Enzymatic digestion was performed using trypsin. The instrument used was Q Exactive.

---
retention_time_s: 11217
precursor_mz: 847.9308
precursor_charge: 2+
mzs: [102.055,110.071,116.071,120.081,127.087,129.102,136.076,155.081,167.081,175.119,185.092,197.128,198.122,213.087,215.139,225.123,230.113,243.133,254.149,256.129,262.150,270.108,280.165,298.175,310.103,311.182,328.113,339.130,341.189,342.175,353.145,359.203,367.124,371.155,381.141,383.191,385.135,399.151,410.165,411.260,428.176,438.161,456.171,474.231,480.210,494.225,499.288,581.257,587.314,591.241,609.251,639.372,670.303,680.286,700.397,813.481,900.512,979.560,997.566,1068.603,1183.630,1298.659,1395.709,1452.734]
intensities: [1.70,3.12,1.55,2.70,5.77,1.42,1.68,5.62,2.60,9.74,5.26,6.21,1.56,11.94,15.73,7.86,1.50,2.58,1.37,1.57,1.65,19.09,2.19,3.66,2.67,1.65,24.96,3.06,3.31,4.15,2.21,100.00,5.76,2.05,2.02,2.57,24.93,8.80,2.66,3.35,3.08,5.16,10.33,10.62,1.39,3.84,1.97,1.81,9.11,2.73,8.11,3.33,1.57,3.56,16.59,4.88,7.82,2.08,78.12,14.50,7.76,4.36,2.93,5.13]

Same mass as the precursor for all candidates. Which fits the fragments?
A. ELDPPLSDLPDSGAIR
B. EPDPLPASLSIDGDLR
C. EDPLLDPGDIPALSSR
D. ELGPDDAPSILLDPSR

The answer is D. Ion types: b and y; matched: 3 for A, 1 for B, 2 for C and 16 for D.

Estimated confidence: 99%
Assigned peaks: 359.203 [y3], 997.566 [y9], 328.113 [PDD internal], 385.135 [GPDD internal], 270.108 [GPD internal], 700.397 [y6], 215.139 [a2], 1068.603 [y10], 213.087 [PD internal], 474.231 [y4], 175.119 [y1], 587.314 [y5], 399.151 [PDDA internal], 609.251 [b6-H2O], 225.123 [b2-H2O], 900.512 [y8], 1183.630 [y11], 127.087 [GP-CO internal], 155.081 [GP internal], 185.092 [PS internal], 1452.734 [y14], 813.481 [y7], 1298.659 [y12], 342.175 [y3-NH3], 494.225 [b5-H2O], 298.175 [PSI internal], 680.286 [b7-H2O], 411.260 [PSIL internal], 639.372 [PSILLD internal], 341.189 [y3-H2O], 1395.709 [y13], 167.081 [PS-H2O internal], 243.133 [b2], 383.191 [LGPD internal], 280.165 [PSI-H2O internal], 979.560 [y9-H2O], 371.155 [DAPS internal], 499.288 [y9^2+], 102.055 [a1], 262.150 [y2], 256.129 [APS internal]